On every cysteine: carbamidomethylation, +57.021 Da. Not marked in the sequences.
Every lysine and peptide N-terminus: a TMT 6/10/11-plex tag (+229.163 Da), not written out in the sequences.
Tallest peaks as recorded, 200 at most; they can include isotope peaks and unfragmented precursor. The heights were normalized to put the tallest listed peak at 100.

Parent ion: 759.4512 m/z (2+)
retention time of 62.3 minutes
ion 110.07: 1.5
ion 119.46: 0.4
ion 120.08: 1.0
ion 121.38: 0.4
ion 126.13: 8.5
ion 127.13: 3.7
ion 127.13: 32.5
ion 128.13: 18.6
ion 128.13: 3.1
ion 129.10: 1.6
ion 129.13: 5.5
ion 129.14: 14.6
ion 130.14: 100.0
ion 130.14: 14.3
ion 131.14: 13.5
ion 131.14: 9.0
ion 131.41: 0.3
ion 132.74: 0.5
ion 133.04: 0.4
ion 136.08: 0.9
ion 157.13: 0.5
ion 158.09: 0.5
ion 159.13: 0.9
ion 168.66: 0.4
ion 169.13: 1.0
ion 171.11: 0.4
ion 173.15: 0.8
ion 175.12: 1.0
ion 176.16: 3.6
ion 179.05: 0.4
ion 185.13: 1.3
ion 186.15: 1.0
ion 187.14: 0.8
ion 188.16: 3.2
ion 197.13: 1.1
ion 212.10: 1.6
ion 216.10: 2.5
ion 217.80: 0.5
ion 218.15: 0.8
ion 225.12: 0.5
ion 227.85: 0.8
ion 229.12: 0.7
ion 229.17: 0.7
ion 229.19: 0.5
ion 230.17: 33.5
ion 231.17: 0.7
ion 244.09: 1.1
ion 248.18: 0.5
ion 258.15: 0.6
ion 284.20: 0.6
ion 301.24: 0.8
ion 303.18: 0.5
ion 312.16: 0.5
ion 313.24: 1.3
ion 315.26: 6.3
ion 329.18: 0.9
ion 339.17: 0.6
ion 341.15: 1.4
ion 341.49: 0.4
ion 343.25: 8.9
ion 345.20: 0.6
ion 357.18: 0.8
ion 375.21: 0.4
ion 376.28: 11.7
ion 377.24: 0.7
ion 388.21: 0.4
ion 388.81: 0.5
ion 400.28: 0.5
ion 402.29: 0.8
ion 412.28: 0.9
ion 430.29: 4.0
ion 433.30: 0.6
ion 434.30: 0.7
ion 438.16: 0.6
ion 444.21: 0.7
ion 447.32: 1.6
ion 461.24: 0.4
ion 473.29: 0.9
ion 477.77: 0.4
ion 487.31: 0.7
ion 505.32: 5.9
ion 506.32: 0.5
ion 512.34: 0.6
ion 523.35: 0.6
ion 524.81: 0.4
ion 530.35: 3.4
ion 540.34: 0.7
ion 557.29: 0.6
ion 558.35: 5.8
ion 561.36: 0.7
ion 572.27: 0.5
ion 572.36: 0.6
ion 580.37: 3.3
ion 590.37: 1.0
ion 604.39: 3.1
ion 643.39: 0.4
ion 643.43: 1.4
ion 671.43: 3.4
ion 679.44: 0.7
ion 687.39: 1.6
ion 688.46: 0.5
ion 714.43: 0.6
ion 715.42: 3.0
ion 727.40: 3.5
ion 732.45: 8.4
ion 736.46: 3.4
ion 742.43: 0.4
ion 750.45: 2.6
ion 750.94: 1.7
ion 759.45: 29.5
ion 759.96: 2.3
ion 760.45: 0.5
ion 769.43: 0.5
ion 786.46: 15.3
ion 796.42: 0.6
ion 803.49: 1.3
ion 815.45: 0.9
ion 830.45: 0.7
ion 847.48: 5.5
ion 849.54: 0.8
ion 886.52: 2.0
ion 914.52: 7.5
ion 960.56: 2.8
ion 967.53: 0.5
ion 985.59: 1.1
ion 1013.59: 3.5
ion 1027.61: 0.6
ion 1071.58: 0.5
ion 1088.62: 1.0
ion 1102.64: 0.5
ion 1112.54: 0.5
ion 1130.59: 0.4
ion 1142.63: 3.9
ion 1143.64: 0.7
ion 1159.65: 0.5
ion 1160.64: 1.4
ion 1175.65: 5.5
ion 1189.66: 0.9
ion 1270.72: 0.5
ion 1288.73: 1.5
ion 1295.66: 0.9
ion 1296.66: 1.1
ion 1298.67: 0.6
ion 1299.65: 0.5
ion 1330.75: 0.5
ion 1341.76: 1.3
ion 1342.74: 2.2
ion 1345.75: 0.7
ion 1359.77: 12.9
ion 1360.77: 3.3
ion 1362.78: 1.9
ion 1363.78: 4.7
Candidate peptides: {"LSQLDQVEK": "99%"}
Modifications: only the fixed ones; Elemental formula: C61[13C]8H118N14[15N]2O21; Error: +0.8 ppm; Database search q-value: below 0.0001; Species: Drosophila melanogaster
Assignments:
376.28: y1
505.32: y2
604.39: y3
732.45: y4
847.48: y5
960.56: y6
1088.62: y7
1175.65: y8
343.25: b1
430.29: b2
558.35: b3
671.43: b4
786.46: b5
914.52: b6
1013.59: b7
1142.63: b8
487.31: y2-H2O
714.43: y4-H2O
715.42: y4-NH3
830.45: y5-NH3
1071.58: y7-NH3
412.28: b2-H2O
540.34: b3-H2O
769.43: b5-NH3
315.26: a1
402.29: a2
530.35: a3
643.43: a4
886.52: a6
985.59: a7
750.45: precursor-H2O(2+)
750.94: precursor-NH3(2+)
759.45: precursor(2+)
216.10: int. SQ
229.12: int. LD
244.09: int. DQ
329.18: int. SQL
357.18: int. QLD
444.21: int. SQLD
230.17: cleaved tag
126.13: reporter ion
127.13: reporter ion
127.13: reporter ion
128.13: reporter ion
128.13: reporter ion
129.13: reporter ion
129.14: reporter ion
130.14: reporter ion
130.14: reporter ion
131.14: reporter ion
131.14: reporter ion
231.17: cleaved tag isotope
506.32: y2 isotope
759.96: precursor(2+) isotope
760.45: precursor(2+) 2nd isotope

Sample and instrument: Sampled organism(s): Drosophila melanogaster. Sample details: extract: iPOND streptavidin pull-down of EdU-labelled nascent chromatin; multiplexed conditions: EdU pulse and thymidine chase replicates. Proteins were subjected to digestion with trypsin. Peptide fragmentation: HCD.